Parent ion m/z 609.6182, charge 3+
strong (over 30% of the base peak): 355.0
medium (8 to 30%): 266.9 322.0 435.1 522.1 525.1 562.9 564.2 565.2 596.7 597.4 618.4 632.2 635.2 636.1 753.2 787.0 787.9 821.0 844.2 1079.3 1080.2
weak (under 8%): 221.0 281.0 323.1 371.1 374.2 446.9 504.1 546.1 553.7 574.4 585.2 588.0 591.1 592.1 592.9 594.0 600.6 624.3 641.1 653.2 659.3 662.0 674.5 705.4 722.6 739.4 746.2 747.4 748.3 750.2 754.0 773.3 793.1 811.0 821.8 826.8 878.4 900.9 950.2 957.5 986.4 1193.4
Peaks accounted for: 322.0 is y2 +FR | 435.1 is y3 +I | 564.2 is y4 +E | 748.3 is y6 +LA | 653.2 is y11(2+) | 821.0 is y14(2+) +DGY | 522.1 is b5 | 750.2 is b7 +ID | 1079.3 is b10 +AEE | 632.2 is b12(2+) +LA | 753.2 is b14(2+) +EI | 826.8 is b15(2+) +F | 596.7 is y10(2+) or b11(2+) | 635.2 is b6 or y5 | 565.2 is y4 13C | 1080.2 is b10 13C
Best match: N(+0.98)ADGYIDAEELAEIFR (confidence 95%)
Molecular formula: C80H119N19O30; Precursor mass error: -2.3 ppm; Cleavages seen: 8 of 15; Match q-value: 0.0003

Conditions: Digestion was done with trypsin. Ions fragmented via CID. Low-resolution MS/MS; allow 0.5 m/z on fragment masses.